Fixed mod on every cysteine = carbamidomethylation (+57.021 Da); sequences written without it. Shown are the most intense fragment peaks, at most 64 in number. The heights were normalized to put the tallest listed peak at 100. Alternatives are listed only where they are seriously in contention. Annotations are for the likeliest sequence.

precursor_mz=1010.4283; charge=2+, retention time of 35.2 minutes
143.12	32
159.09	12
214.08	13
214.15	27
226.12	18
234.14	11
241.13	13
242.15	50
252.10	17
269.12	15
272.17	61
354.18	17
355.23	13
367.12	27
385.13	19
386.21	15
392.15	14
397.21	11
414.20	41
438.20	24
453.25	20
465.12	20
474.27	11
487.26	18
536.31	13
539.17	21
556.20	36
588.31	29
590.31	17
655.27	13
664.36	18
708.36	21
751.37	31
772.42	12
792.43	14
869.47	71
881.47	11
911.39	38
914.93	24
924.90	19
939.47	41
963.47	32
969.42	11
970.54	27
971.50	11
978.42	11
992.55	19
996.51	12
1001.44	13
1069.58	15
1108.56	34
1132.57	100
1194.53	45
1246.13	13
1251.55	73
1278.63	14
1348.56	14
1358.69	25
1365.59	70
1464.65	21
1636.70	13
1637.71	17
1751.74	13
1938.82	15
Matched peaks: none made
Candidates: no confident match

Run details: Digestion protease: trypsin. Peptides were fragmented with HCD and the spectra were recorded on Q Exactive.